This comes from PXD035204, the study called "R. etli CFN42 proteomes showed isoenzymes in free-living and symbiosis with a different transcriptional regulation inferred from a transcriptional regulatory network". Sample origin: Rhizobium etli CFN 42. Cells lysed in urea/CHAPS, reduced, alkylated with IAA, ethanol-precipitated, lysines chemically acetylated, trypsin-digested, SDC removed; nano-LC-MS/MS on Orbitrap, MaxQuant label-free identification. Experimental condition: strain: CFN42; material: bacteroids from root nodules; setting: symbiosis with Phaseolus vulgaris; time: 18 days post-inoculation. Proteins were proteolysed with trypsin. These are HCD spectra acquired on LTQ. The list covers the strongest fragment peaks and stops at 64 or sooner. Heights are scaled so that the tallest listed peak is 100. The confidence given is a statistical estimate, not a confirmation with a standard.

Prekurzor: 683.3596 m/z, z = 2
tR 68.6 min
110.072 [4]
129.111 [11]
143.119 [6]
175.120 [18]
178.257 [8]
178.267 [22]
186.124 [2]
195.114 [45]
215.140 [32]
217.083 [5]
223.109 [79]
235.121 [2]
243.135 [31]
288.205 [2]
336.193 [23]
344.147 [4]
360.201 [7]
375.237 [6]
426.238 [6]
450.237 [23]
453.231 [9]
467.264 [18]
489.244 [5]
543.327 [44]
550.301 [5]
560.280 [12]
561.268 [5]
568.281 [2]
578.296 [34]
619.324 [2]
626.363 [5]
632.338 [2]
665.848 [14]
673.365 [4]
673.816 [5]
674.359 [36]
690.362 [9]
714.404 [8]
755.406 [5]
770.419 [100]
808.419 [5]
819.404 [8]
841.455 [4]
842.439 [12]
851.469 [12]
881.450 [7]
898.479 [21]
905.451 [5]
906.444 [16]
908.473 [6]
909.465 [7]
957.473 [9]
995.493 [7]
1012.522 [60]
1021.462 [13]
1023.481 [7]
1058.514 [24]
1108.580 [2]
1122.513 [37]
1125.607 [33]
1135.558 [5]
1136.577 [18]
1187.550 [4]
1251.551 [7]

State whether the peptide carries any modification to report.
Yes, this peptide has acetylation on the N-terminus.

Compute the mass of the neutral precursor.
1364.705 Da, where the mass equals 2 times (m/z − 1.00728).

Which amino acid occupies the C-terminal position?
Arginine, R.

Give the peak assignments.
  175.120 y1 +R
  360.201 y3 +QG
  489.244 y4 +E
  560.280 y5 +A
  673.365 y6 +I
  770.419 y7 +P
  898.479 y8 +Q
  1012.522 y9 +N
  1125.607 y10 +I
  881.450 y8-NH3
  995.493 y9-NH3
  1108.580 y10-NH3
  223.109 b2-H2O
  336.193 b3-H2O
  450.237 b4-H2O
  578.296 b5-H2O
  674.359 prec-H2O++
  550.301 internal-PINQP

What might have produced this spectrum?
  [+42.0106]-TPINQPIAEQGR (almost certain, 99%)
Probably co-isolated: IETDSEM[+15.9949]PASLR [z=2] - b2 243.135, y2 288.205, y3 375.237, y5 543.327, y6 690.362, y7 819.404, y8 906.444, y9 1021.462, y10 1122.513, y11 1251.551